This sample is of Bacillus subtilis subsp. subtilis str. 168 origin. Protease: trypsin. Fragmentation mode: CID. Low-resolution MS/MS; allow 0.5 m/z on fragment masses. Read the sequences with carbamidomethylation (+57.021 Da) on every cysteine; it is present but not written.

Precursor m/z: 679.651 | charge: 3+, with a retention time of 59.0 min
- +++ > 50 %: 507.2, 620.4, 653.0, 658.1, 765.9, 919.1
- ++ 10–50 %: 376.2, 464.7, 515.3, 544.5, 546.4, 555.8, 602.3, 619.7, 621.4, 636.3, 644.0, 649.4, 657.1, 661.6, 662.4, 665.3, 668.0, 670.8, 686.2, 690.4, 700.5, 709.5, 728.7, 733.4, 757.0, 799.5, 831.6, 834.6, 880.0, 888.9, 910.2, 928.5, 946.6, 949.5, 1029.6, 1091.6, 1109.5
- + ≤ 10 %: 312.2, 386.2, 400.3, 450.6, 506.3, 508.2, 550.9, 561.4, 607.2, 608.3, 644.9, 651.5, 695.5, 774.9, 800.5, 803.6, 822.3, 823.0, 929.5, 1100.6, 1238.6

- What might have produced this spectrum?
  AEGARSNIECDTLIMDNK - 0.99

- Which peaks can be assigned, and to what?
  {"y3": 376.2, "y4": 507.2, "y5": 620.4, "y6": 733.4, "y7": 834.6, "y8": 949.5, "y9": 1109.5, "y10": 1238.6, "y10(2+)": 619.7, "y16(2+)": 919.1, "b8": 799.5, "b8(2+)": 400.3, "b9": 928.5, "b9(2+)": 464.7, "b12(2+)": 653.0, "b13(2+)": 709.5, "b14(2+)": 765.9, "b15(2+)": 831.6, "b16(2+)": 888.9, "y9-H2O(2+)": 546.4, "b4-NH3": 312.2, "b12-H2O(2+)": 644.0, "b13-H2O(2+)": 700.5, "b14-H2O(2+)": 757.0, "b15-H2O(2+)": 822.3, "b16-H2O(2+)": 880.0, "b11(2+) or y5-H2O": 602.3, "y4 iso1": 508.2, "y5 iso1": 621.4, "b8 iso1": 800.5, "b9 iso1": 929.5}